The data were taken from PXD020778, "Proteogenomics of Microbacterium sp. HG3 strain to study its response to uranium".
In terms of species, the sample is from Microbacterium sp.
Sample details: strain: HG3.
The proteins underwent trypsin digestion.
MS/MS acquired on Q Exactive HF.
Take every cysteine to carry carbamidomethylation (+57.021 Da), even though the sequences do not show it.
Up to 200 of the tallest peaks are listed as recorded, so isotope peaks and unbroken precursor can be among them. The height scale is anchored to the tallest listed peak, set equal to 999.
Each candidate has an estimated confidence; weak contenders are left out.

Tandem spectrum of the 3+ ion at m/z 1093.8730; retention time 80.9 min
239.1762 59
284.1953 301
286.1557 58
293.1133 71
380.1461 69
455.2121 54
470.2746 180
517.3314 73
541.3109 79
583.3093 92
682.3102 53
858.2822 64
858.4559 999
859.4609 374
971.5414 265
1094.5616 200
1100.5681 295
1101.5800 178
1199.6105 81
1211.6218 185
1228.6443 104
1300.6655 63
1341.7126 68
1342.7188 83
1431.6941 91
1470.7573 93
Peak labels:
* 284.1953 = b3
* 286.1557 = internal VW
* 293.1133 = internal YE
* 380.1461 = internal SYE
* 455.2121 = internal IPED
* 470.2746 = b4
* 517.3314 = y4
* 541.3109 = b5
* 583.3093 = internal PEDLK
* 858.4559 = y7
* 859.4609 = y7 iso1
* 971.5414 = y8
* 1100.5681 = y9
* 1101.5800 = y9 iso1
* 1199.6105 = b12
* 1211.6218 = y10-17
* 1228.6443 = y10
* 1300.6655 = b13
* 1341.7126 = y11
* 1342.7188 = y11 iso1
* 1431.6941 = b14
* 1470.7573 = y12
Proposed peptide: ALVWAGDSKGDVTMGASYEIQEIPEDLKEK, probability 85%; alternatively ALVWAGDAKGDVTM(ox)GASYEIQEIPEDLKEK, probability 5%
Elemental formula: C144H227N35O50S
Calculated mass: 3278.6017 Da
Explained intensity: 91%
Protein: Elongation factor G (fusA, A0A4Y4B0X9)
Observed mass: 3278.597 Da
Residues whose order the peaks leave open: A1-V3, G6-V12, G15-Y18, P24-D26, L27-K30